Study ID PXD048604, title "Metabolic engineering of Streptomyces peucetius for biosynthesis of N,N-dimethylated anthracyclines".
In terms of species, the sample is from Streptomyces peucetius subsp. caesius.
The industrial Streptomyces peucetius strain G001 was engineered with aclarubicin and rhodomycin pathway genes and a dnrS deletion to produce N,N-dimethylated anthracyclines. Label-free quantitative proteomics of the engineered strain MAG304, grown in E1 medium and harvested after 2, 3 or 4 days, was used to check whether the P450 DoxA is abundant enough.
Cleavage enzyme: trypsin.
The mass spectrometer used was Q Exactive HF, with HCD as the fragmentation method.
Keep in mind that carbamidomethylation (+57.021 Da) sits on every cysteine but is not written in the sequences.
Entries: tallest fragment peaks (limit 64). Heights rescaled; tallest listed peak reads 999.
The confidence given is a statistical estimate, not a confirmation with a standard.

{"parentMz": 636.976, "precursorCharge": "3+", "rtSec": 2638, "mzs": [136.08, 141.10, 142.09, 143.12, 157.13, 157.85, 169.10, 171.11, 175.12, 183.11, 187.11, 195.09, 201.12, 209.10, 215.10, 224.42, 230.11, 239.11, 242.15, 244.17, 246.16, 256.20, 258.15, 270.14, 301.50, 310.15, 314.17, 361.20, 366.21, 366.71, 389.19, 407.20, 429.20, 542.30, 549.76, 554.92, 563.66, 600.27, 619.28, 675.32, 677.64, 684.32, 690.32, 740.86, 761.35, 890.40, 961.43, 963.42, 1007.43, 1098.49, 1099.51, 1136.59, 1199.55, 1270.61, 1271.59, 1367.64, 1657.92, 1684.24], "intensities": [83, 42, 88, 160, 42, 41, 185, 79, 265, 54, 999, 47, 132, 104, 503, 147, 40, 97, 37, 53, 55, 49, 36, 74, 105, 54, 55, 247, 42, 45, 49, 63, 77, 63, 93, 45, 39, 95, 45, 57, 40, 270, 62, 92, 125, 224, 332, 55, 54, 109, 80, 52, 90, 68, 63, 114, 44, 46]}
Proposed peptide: DVVDIPATHAEAAEEWR
Match probability: 0.99
Elemental formula: C83H125N23O29; Intensity explained: 69%; Measured neutral mass: 1907.906 Da; Peptide ends: one end was not made by the enzyme; Stretches of unproven order: D1-V2, P6-A7
Assignments:
y1 +R	175.12
y2 +W	361.20
y4 +EE	619.28
y4^2	310.15
y5 +A	690.32
y6 +A	761.35
y7 +E	890.40
y8 +A	961.43
y9 +H	1098.49
y9^2	549.76
y10 +T	1199.55
y10^2	600.27
y12 +PA	1367.64
y12^2	684.32
y13^2 +I	740.86
b2 +DV	215.10
b3 +V	314.17
b4 +D	429.20
y12-H2O^2	675.32
a2	187.11
int PA-CO	141.10
int PA	169.10
int HA	209.10
int TH	239.11
int PAT	270.14
int PATH	407.20